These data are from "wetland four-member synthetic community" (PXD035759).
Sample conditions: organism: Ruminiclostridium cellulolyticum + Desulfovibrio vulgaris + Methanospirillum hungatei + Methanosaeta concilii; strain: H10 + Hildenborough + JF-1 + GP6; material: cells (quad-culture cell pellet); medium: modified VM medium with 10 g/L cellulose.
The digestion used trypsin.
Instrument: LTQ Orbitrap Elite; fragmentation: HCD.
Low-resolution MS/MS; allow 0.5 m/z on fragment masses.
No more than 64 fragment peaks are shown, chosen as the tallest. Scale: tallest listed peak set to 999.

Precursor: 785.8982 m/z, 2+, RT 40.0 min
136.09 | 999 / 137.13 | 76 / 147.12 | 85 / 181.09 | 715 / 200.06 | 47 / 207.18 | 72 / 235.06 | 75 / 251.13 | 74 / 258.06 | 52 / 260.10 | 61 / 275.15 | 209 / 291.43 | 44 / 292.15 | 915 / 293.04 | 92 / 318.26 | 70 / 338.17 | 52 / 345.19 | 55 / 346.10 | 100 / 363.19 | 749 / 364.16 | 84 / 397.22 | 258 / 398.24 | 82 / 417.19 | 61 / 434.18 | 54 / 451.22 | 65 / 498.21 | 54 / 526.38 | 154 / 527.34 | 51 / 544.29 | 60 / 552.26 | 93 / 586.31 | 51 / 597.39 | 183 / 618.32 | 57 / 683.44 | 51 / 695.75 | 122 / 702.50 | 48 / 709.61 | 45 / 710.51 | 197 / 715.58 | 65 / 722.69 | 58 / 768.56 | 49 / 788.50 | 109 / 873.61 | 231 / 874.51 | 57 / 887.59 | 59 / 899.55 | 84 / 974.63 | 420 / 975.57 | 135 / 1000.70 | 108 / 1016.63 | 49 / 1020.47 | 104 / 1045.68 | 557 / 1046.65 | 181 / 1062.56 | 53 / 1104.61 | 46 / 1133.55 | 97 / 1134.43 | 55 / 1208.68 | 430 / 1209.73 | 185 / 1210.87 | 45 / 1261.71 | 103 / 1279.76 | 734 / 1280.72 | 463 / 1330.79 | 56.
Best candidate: YQAYATYLAEHIK
ID confidence: secure, 99%
PTMs: none; Molecular formula: C74H107N17O21; Monoisotopic mass: 1569.7827 Da; Precursor error: -0.6 ppm; Share of listed intensity explained: 61%; Backbone bonds with an ion: 8 of 12; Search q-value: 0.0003; Protein match: cellulase (Ccel_0649, B8I7A6); Neutral mass: 1569.782 Da; Residues whose order the peaks leave open: Y1-Q2, L8-E10, H11-I12
Peak identities:
136.09 | 999 n/a / 137.13 | 76 n/a / 147.12 | 85 y_1 / 181.09 | 715 n/a / 200.06 | 47 n/a / 207.18 | 72 n/a / 235.06 | 75 n/a / 251.13 | 74 n/a / 258.06 | 52 n/a / 260.10 | 61 n/a / 275.15 | 209 b_2-17 / 291.43 | 44 n/a / 292.15 | 915 b_2 / 293.04 | 92 n/a / 318.26 | 70 n/a / 338.17 | 52 n/a / 345.19 | 55 b_3-18 / 346.10 | 100 b_3-17 / 363.19 | 749 b_3 / 364.16 | 84 b_3 isotope / 397.22 | 258 y_3 / 398.24 | 82 y_3 isotope / 417.19 | 61 n/a / 434.18 | 54 n/a / 451.22 | 65 n/a / 498.21 | 54 n/a / 526.38 | 154 y_4 or b_4 / 527.34 | 51 n/a / 544.29 | 60 n/a / 552.26 | 93 n/a / 586.31 | 51 n/a / 597.39 | 183 b_5 or y_5 / 618.32 | 57 n/a / 683.44 | 51 n/a / 695.75 | 122 n/a / 702.50 | 48 n/a / 709.61 | 45 n/a / 710.51 | 197 y_6 / 715.58 | 65 n/a / 722.69 | 58 n/a / 768.56 | 49 n/a / 788.50 | 109 n/a / 873.61 | 231 y_7 / 874.51 | 57 y_7 isotope / 887.59 | 59 n/a / 899.55 | 84 n/a / 974.63 | 420 y_8 / 975.57 | 135 y_8 isotope / 1000.70 | 108 n/a / 1016.63 | 49 n/a / 1020.47 | 104 n/a / 1045.68 | 557 y_9 / 1046.65 | 181 y_9 isotope / 1062.56 | 53 n/a / 1104.61 | 46 n/a / 1133.55 | 97 n/a / 1134.43 | 55 n/a / 1208.68 | 430 y_10 / 1209.73 | 185 y_10 isotope / 1210.87 | 45 n/a / 1261.71 | 103 y_11-18 / 1279.76 | 734 y_11 / 1280.72 | 463 y_11 isotope / 1330.79 | 56 n/a.